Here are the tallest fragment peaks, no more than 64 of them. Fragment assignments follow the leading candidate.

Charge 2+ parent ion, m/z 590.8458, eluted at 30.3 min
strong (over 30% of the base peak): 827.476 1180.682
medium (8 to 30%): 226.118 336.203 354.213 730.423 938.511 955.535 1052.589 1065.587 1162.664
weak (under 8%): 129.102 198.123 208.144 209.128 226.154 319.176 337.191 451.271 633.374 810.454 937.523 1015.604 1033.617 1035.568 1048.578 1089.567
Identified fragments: 1180.682 prec, 827.476 y7, 1052.589 y9, 730.423 y6, 955.535 y8, 336.203 b3-H2O, 226.118 int. PQ, 354.213 b3, 938.511 y8-NH3, 1035.568 y9-NH3, 937.523 y8-H2O, 226.154 b2, 633.374 y5, 1015.604 b9, 198.123 int. PQ-CO, 209.128 b2-NH3, 810.454 y7-NH3, 451.271 b4, 208.144 b2-H2O
Putative peptide: KPQPPPRTLF
Match probability: 99%
PTMs: none; Elemental formula: C56H89N15O13; Calculated mass: 1179.6764 Da; Error: +0.5 ppm; Share of listed intensity explained: 90%; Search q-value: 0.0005; Protein match: Homeobox protein HMX3 (HMX3, A6NHT5); Precursor neutral mass: 1179.677 Da; Order not fixed by the main ion series: P6-L9

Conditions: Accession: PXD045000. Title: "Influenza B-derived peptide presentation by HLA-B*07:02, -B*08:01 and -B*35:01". The biological material was derived from Homo sapiens. The sample: strain: C1R.B*07:02; material: B-lymphoblastoid cells; genotype: transfected with HLA-B*07:02; treatment: uninfected; extract: HLA class I peptides immunopurified with W6/32 antibody; fraction: pool 7. These peptides were analyzed without prior protease digestion. Instrument | Q Exactive.